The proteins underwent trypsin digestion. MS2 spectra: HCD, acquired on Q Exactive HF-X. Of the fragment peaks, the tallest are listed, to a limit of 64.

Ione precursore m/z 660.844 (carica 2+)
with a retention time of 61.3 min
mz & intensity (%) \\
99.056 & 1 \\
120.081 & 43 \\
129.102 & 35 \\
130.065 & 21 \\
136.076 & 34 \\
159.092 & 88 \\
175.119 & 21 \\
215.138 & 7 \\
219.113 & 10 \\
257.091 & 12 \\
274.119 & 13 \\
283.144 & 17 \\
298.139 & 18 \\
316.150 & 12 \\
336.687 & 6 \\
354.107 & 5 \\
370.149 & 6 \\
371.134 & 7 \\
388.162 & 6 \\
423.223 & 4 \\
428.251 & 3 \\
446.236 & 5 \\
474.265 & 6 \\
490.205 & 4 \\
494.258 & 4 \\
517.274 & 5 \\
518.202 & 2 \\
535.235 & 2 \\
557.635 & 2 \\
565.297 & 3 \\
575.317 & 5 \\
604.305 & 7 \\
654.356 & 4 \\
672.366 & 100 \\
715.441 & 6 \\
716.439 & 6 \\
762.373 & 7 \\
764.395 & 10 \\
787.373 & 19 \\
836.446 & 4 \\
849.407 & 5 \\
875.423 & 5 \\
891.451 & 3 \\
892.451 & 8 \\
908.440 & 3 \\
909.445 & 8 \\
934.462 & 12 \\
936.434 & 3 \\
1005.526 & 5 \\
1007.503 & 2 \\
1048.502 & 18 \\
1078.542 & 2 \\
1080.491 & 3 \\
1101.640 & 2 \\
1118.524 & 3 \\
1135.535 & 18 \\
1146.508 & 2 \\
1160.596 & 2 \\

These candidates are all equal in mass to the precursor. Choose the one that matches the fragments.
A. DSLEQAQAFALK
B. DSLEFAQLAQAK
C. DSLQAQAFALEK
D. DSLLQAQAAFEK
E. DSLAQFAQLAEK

Best fit: D

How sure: 99%
Peak assignments: imm F 120.081; y1-H2O 129.102; b3-H2O 298.139; b3 316.150; y7 764.395; y8 892.451; y8-NH3 875.423; y9 1005.526; y3 423.223; y4 494.258; y5 565.297
Likely co-fragmented peptide: WSNFDPTGLER [z=2] - y1 175.119; b2 274.119; b3 388.162; y4 474.265; y5 575.317; y6 672.366; y8 934.462; y9 1048.502; y10 1135.535